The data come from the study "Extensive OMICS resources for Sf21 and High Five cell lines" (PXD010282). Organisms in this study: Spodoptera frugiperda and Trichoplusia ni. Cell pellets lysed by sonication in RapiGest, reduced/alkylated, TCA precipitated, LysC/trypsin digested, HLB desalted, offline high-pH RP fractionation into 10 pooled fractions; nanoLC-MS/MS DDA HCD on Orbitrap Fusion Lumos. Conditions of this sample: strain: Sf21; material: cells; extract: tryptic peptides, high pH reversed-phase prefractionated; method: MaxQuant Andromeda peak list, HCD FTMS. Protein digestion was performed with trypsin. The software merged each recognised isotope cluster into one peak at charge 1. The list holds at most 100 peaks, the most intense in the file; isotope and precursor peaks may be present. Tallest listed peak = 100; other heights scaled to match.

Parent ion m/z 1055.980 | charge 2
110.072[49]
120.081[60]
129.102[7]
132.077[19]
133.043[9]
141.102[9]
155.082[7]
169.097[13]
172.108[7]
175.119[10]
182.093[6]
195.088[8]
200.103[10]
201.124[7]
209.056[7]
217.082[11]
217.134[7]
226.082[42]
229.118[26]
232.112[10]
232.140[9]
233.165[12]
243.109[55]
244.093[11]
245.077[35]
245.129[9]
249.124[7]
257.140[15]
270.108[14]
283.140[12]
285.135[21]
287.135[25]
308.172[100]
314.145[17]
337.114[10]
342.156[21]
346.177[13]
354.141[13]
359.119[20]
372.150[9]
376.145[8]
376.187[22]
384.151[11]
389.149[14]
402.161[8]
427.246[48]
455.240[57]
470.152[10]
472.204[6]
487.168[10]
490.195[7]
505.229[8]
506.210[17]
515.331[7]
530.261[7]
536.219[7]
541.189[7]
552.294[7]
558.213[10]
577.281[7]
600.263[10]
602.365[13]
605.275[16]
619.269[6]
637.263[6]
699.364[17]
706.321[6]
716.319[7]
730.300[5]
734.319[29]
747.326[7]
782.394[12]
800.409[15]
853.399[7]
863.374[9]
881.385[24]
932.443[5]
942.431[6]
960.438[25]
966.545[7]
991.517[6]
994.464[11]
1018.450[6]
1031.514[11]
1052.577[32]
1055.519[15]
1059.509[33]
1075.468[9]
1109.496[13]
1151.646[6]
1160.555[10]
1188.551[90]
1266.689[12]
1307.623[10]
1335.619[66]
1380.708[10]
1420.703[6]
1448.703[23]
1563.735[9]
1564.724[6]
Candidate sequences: {"IGHFPFTC[Carbamidomethyl]VEFLDENQAS": "99%"}
Monoisotopic mass: 2109.9466 Da
Intensity explained: 57%
Cleavages seen: 11 of 17
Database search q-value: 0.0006
Residues whose order the peaks leave open: I1-H3, E14-S18
Fragment matches: 110.072 is imm. H, 120.081 is imm. F, 133.043 is imm. C(cam), 287.135 is y3-H2O, 308.172 is b3, 314.145 is internal NQA, 342.156 is internal GHF, 346.177 is internal PFT, 354.141 is internal ENQ-H2O, 359.119 is internal DEN, 372.150 is internal ENQ, 376.187 is internal VEF, 389.149 is internal C[Carbamidomethyl]VE, 402.161 is y4-NH3, 427.246 is a4, 455.240 is b4, 472.204 is internal LDEN, 490.195 is internal TC[Carbamidomethyl]VE, 505.229 is internal EFLD, 506.210 is internal PFTC[Carbamidomethyl], 530.261 is b9++, 536.219 is internal C[Carbamidomethyl]VEF, 552.294 is b5, 605.275 is internal PFTC[Carbamidomethyl]V, 699.364 is b6, 734.319 is internal PFTC[Carbamidomethyl]VE, 800.409 is b7, 932.443 is a8, 942.431 is b8-H2O, 960.438 is b8, 994.464 is b17-H2O++, 1031.514 is a9, 1059.509 is b9, 1160.555 is a10, 1188.551 is b10, 1307.623 is a11, 1335.619 is b11, 1420.703 is a12, 1448.703 is b12, 1563.735 is b13, 1564.724 is b13 iso1